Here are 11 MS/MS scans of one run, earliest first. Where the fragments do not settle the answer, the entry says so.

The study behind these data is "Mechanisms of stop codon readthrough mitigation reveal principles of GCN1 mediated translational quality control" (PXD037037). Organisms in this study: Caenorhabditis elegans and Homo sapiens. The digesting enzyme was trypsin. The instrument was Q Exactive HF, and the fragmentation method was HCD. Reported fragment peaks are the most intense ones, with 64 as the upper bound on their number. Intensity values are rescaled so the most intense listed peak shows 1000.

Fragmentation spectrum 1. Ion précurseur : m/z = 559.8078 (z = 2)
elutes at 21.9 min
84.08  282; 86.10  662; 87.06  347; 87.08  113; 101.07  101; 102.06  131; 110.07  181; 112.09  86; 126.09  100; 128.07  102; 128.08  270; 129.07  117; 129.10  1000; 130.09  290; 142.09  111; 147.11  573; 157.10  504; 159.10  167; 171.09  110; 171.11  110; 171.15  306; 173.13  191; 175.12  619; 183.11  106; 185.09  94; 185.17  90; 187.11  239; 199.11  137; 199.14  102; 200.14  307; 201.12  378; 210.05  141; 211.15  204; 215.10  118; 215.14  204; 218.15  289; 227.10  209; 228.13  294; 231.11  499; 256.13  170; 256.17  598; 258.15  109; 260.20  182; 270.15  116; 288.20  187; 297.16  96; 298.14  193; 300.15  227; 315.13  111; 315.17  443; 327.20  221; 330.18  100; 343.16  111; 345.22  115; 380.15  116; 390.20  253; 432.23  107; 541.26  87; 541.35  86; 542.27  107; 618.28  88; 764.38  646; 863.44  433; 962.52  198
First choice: GVVVSTK(cm)NEK
Estimated confidence: 70%
Assignments: 84.08 immonium K-NH3, 87.06 immonium N, 102.06 immonium E, 129.10 a2+, 130.09 y1-NH3+, 147.11 y1+, 157.10 b2+, 256.17 b3+, 258.15 y2-H2O+, 390.20 y3+, 432.23 y7++, 764.38 y6+, 863.44 y7+, 962.52 y8+

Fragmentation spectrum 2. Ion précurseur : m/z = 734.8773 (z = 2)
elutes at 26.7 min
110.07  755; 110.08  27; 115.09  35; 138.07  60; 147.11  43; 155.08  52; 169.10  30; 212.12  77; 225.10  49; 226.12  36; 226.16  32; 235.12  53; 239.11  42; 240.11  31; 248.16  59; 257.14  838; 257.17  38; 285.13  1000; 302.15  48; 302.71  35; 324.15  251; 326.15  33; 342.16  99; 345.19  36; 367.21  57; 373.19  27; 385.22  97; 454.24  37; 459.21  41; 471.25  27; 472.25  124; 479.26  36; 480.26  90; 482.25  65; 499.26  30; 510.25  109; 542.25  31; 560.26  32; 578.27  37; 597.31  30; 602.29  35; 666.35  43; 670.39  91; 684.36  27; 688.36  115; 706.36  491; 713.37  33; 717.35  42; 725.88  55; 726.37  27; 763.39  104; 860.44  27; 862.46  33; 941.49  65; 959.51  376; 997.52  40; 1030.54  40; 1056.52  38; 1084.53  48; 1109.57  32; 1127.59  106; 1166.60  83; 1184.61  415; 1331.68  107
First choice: HFGPAPGVPHSHTK
Estimated confidence: 99%
Bond coverage: 12 of 13 | From protein: Large ribosomal subunit protein eL18 (rpl-18, O45946) | Protein's organism: Caenorhabditis elegans
Assignments: 110.07 immonium H, 147.11 y1+, 155.08 internal GP, 169.10 internal PA, 225.10 internal HS, 226.12 internal GPA, 235.12 internal PH, 239.11 internal HT, 248.16 y2+, 257.14 a2+, 285.13 b2+, 302.15 internal FGP, 324.15 b3-H2O+, 326.15 internal SHT, 342.16 b3+, 367.21 y3-H2O+, 373.19 internal FGPA, 385.22 y3+, 454.24 y4-H2O+, 459.21 internal PHSH, 471.25 y9-H2O++, 472.25 y4+, 480.26 y9++, 482.25 a5+, 499.26 b10++, 510.25 b5+, 560.26 internal PHSHT, 602.29 b12-H2O++, 666.35 y13++, 688.36 y6-H2O+, 706.36 y6+, 725.88 prec-H2O++, 726.37 prec-NH3++, 763.39 b8+, 860.44 b9+, 862.46 y8+, 941.49 y9-H2O+, 959.51 y9+, 1030.54 y10+, 1084.53 b11+, 1127.59 y11+, 1166.60 y12-H2O+, 1184.61 y12+, 1331.68 y13+

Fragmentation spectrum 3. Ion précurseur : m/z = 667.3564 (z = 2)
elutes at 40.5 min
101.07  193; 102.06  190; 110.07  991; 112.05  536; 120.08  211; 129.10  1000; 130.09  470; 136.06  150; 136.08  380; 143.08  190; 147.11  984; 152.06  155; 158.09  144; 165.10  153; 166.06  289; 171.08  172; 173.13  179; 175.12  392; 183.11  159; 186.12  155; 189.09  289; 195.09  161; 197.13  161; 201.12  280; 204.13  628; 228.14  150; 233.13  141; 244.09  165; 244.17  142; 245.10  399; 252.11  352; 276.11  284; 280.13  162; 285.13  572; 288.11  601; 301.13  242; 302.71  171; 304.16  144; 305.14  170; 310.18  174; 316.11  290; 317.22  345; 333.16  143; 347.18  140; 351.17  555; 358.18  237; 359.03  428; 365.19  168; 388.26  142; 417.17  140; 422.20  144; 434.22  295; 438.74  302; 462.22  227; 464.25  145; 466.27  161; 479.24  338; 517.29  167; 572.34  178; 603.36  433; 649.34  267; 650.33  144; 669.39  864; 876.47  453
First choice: FH(ox)HNIPPSALGK
Estimated confidence: 45%
Lower-ranked matches: FHH(ox)NIPPSALGK 15%
Assignments, assuming the first: 110.07 immonium H, 120.08 immonium F, 129.10 y1-H2O+, 130.09 y1-NH3+, 147.11 y1+, 186.12 y2-H2O+, 204.13 y2+, 301.13 b2+, 317.22 y3+, 365.19 internal HNI, 388.26 y4+, 517.29 y10++, 572.34 y6+, 669.39 y7+

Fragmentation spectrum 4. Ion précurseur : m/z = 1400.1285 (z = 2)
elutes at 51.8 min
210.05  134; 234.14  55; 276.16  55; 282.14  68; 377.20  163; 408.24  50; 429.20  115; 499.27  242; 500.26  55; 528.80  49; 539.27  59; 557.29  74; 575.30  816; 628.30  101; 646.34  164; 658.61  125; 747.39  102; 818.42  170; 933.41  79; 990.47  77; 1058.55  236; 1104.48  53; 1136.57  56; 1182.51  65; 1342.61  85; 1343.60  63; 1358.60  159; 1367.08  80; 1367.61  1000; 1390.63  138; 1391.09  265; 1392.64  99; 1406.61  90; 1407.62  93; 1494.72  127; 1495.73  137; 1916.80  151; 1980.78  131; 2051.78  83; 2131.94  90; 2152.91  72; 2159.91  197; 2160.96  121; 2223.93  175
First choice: RNLDETM(ox)NESTVSEAN(deam)GDATAPTTEK selected as M+1
Estimated confidence: 80%
Lower-ranked matches: RNLDETM(ox)N(deam)ESTVSEANGDATAPTTEK selected as M+1 10%
From protein: Putative H/ACA ribonucleoprotein complex subunit 2-like protein (Y48A6B.3, Q9XXD4) | Protein's organism: Caenorhabditis elegans
Assignments, assuming the first: 276.16 y2+, 377.20 y3+, 429.20 internal PTTE, 499.27 b4+, 557.29 y5-H2O+, 575.30 y5+, 628.30 b5+, 646.34 y6+, 747.39 y7+, 818.42 y8+, 933.41 b17++, 990.47 y10+, 1367.61 prec-CH4SO++, 1390.63 prec-H2O++, 1391.09 prec-NH3++, 1406.61 b12+, 1916.80 b18-CH4SO+, 1980.78 b18+, 2152.91 b20+, 2223.93 b21+

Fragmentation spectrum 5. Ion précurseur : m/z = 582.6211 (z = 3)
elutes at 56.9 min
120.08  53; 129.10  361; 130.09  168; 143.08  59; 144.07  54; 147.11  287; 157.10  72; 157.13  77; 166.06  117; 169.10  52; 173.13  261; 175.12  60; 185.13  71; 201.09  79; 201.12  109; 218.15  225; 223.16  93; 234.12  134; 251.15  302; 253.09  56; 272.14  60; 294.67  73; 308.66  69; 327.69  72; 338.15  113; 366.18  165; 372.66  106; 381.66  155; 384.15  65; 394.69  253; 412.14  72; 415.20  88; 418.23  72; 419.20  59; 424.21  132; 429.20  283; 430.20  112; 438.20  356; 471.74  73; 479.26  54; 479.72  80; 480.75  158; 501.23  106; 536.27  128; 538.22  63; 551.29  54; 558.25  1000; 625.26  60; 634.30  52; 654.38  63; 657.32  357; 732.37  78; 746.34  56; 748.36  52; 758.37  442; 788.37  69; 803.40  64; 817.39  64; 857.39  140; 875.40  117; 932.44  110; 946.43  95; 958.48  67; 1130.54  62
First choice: LHDLHGDSITVGAD(-h2o)GEK
Estimated confidence: 80%
Lower-ranked matches: LHDLHGDSITVGADGE(-h2o)K 10%
From protein: Small ribosomal subunit protein eS1 (rps-3A, P48154) | Protein's organism: Caenorhabditis elegans
Assignments, assuming the first: 129.10 y1-H2O+, 130.09 y1-NH3+, 147.11 y1+, 157.10 internal VG, 173.13 internal SI-CO, 201.12 internal SI, 223.16 a2+, 251.15 b2+, 253.09 internal HD, 308.66 b5++, 366.18 b3+, 394.69 b7++, 429.20 b8-H2O++, 430.20 y4+, 438.20 b8++, 479.26 b4+, 501.23 y5+, 536.27 b10-H2O++, 558.25 y6+, 634.30 y13++, 657.32 y7+, 748.36 y15++, 758.37 y8+, 788.37 b7+, 857.39 b8-H2O+, 875.40 b8+, 958.48 y10+, 1130.54 y12+

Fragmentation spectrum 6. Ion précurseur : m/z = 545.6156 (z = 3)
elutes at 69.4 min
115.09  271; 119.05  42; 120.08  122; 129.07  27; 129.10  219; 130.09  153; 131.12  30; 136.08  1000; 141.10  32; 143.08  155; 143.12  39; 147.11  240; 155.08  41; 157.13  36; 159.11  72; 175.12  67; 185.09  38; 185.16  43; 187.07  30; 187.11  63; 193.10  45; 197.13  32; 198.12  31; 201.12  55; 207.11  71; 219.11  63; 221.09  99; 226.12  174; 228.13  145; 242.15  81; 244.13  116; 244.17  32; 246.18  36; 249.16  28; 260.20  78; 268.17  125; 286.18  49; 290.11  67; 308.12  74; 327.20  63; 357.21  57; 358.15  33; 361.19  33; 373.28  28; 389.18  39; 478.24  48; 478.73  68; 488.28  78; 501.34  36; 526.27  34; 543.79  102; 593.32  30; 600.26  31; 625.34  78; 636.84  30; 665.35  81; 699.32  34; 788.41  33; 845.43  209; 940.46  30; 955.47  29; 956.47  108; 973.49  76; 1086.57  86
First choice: AAYGSVLQGYHNQVK
Estimated confidence: 99%
Bond coverage: 12 of 14 | From protein: Disease resistance R13L4/SHOC-2-like LRR domain-containing protein (CELE_F56A8.3, Q95ZS5) | Protein's organism: Caenorhabditis elegans
Assignments: 115.09 a2+, 129.10 y1-H2O+, 130.09 y1-NH3+, 136.08 immonium Y, 143.08 b2+, 147.11 y1+, 159.11 internal SV-CO, 187.11 internal SV, 193.10 internal YG-CO, 221.09 internal YG, 226.12 internal GSV-H2O, 228.13 internal QV, 242.15 internal LQ, 244.13 internal GSV, 246.18 y2+, 290.11 internal YGS-H2O, 308.12 internal YGS, 357.21 y3-NH3+, 478.73 y8-NH3++, 488.28 y4+, 543.79 y9++, 593.32 y10++, 625.34 y5+, 636.84 y11++, 665.35 y12++, 788.41 y6+, 845.43 y7+, 956.47 y8-NH3+, 973.49 y8+, 1086.57 y9+

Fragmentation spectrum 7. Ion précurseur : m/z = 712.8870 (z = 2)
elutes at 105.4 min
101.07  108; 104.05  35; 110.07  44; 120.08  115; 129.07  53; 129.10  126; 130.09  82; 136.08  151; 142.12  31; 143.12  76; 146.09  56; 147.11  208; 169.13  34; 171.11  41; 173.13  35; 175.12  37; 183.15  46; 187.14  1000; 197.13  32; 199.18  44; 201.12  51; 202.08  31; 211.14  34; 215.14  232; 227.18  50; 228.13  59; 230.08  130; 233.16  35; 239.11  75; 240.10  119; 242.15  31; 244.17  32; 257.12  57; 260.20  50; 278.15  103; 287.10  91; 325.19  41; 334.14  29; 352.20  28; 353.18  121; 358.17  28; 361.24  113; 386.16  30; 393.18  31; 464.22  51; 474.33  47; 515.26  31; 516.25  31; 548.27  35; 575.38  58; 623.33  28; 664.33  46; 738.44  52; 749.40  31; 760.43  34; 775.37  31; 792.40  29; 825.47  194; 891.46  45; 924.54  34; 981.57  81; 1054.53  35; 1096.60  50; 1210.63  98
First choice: TLNDGVSYTITIK
Estimated confidence: 99%
Bond coverage: 11 of 12 | From protein: IgGFc_binding domain-containing protein (C12D12.1, H2KYQ3) | Protein's organism: Caenorhabditis elegans
Assignments: 129.10 y1-H2O+, 130.09 y1-NH3+, 136.08 immonium Y, 147.11 y1+, 187.14 a2+, 197.13 b2-H2O+, 202.08 internal ND-CO, 215.14 b2+, 228.13 internal LN, 230.08 internal ND, 260.20 y2+, 287.10 internal NDG, 361.24 y3+, 474.33 y4+, 575.38 y5+, 738.44 y6+, 825.47 y7+, 924.54 y8+, 981.57 y9+, 1096.60 y10+, 1210.63 y11+

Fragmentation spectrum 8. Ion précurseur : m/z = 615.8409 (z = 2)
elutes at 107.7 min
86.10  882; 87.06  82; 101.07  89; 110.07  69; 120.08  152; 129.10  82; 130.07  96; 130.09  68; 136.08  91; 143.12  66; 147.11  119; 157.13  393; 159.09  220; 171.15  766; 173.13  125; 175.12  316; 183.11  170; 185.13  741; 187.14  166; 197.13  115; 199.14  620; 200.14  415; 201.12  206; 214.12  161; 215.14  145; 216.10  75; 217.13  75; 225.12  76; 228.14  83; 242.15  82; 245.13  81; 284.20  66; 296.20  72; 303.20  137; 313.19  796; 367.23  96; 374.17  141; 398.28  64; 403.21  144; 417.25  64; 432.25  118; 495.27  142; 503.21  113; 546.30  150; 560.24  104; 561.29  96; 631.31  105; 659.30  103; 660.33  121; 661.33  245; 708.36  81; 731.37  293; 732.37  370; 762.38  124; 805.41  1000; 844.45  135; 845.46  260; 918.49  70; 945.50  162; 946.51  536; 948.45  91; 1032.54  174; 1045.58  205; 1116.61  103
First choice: VVNIPFEEGVK
Estimated confidence: 99%
Bond coverage: 8 of 10 | From protein: ATP synthase F(0) complex subunit e, mitochondrial (CELE_R04F11.2, Q21732) | Protein's organism: Caenorhabditis elegans | Peptide ends: one end was not made by the enzyme
Assignments: 86.10 immonium L/I, 87.06 immonium N, 120.08 immonium F, 129.10 y1-H2O+, 130.09 y1-NH3+, 147.11 y1+, 171.15 a2+, 199.14 b2+, 303.20 y3+, 313.19 b3+, 374.17 internal PFE, 403.21 y7++, 432.25 y4+, 503.21 internal PFEE, 560.24 internal PFEEG, 561.29 y5+, 659.30 internal PFEEGV, 708.36 y6+, 805.41 y7+, 918.49 y8+, 1032.54 y9+

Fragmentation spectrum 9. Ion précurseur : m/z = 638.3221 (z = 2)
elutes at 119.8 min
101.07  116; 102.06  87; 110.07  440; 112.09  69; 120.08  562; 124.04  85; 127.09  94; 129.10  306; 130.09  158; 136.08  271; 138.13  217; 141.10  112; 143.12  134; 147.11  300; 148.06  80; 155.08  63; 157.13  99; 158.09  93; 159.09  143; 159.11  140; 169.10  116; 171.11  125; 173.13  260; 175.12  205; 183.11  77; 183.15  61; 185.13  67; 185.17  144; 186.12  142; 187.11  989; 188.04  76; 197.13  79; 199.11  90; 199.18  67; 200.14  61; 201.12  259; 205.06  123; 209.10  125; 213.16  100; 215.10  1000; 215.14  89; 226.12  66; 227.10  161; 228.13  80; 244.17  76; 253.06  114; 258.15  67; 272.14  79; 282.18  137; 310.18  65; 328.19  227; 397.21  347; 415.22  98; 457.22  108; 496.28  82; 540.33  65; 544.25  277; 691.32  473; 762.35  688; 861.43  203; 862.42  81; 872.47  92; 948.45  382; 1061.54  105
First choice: DVLSVAFSAD(-h2o)NR
Estimated confidence: 85%
Bond coverage: 8 of 11 | From protein: Small ribosomal subunit protein RACK1 (rack-1, Q21215) | Protein's organism: Caenorhabditis elegans
Assignments: 112.09 immonium R-NH3, 120.08 immonium F, 143.12 internal VA-CO, 158.09 y1-NH3+, 171.11 internal VA, 173.13 internal LS-CO, 175.12 y1+, 183.11 internal LS-H2O, 185.17 internal VL-CO, 187.11 a2+, 201.12 internal LS, 213.16 internal VL, 215.10 b2+, 258.15 internal SVA, 272.14 y2-NH3+, 310.18 b3-H2O+, 328.19 b3+, 397.21 b4-H2O+, 415.22 b4+, 457.22 y4+, 496.28 b5-H2O+, 544.25 y5+, 691.32 y6+, 762.35 y7+, 861.43 y8+, 948.45 y9+, 1061.54 y10+

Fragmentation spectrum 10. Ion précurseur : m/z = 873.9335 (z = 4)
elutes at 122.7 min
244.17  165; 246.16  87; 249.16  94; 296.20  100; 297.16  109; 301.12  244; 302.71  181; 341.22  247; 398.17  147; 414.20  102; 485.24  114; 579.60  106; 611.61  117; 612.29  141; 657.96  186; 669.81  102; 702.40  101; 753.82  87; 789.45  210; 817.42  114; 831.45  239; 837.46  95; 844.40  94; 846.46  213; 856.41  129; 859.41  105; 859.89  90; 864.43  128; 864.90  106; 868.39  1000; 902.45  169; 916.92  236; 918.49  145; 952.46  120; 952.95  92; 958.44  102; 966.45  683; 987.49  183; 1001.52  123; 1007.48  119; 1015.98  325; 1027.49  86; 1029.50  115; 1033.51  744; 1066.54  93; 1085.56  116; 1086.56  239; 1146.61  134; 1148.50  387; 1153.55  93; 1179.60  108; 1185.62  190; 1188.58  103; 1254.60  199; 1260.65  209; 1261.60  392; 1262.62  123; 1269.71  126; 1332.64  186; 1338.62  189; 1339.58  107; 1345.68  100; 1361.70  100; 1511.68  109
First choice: TQEGLRSQEGHDPNADPVVVTNIDESETALLR selected as M+2
Estimated confidence: 90%
Bond coverage: 15 of 31 | From protein: Elongation factor Ts, mitochondrial (tsfm-1, Q20819) | Protein's organism: Caenorhabditis elegans
Assignments: 296.20 internal PVV, 301.12 internal NAD, 398.17 b4-H2O+, 611.61 b17+++, 612.29 b11++, 669.81 b12++, 702.40 y6+, 789.45 y7+, 859.89 b16-NH3++, 864.43 y24+++, 868.39 b16++, 916.92 b17++, 918.49 y8+, 966.45 b18++, 1007.48 b19-NH3++, 1015.98 b19++, 1029.50 b9+, 1033.51 y9+, 1146.61 y10+, 1260.65 y11+, 1338.62 b12+, 1361.70 y12+

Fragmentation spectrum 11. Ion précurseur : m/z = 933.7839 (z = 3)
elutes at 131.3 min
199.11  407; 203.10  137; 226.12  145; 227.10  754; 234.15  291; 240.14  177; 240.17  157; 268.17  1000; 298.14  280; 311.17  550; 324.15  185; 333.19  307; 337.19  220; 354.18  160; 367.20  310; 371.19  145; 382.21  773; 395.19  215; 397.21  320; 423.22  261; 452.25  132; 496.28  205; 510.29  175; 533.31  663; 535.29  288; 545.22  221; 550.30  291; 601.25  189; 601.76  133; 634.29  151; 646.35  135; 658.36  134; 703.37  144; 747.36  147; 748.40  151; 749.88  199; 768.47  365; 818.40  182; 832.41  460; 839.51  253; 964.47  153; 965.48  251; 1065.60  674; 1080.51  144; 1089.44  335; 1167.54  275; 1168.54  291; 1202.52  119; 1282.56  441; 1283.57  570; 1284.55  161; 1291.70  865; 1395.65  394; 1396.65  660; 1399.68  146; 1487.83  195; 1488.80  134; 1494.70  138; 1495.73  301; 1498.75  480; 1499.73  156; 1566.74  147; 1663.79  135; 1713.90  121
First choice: no confident match